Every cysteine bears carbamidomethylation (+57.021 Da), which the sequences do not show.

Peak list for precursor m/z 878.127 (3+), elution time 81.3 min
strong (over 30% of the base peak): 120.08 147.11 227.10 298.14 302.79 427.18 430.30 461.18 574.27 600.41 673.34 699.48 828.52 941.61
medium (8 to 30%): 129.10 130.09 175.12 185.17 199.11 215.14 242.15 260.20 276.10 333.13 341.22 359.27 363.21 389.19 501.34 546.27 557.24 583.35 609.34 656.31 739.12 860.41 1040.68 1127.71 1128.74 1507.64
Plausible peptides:
* NAM[Oxidation]QIVGFSDPEAESVLEVVAAVLK | 0.99
Calculated monoisotopic mass: 2631.3466 Da
Explained intensity: 83%
Protein: Unconventional myosin-Ib (Myo1b, Q05096)
Position in protein: 256-280
Protein's organism: Rattus norvegicus
Observed mass: 2631.359 Da
Assignments:
* 147.11 = y1
* 260.20 = y2
* 359.27 = y3
* 430.30 = y4
* 501.34 = y5
* 600.41 = y6
* 699.48 = y7
* 828.52 = y8
* 941.61 = y9
* 1040.68 = y10
* 1127.71 = y11
* 333.13 = b3
* 461.18 = b4
* 574.27 = b5
* 673.34 = b6
* 129.10 = y1-H2O
* 130.09 = y1-NH3
* 557.24 = b5-NH3
* 656.31 = b6-NH3
* 860.41 = b8-NH3
* 546.27 = a5
* 199.11 = int(PE-CO)
* 227.10 = int(PE)
* 242.15 = int(QI)
* 276.10 = int(M[Oxidation]Q)
* 298.14 = int(PEA)
* 341.22 = int(QIV)
* 389.19 = int(M[Oxidation]QI)
* 427.18 = int(PEAE)
* 120.08 = Imm-F

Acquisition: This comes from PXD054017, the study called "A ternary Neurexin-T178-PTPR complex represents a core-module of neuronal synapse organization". Species listed for the study: Mus musculus and Rattus norvegicus. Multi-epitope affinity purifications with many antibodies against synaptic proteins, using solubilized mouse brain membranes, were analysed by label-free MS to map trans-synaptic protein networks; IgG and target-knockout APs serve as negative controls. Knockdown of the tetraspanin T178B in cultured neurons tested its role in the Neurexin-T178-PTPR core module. Proteolytic enzyme: trypsin. Ion dissociation was performed by HCD.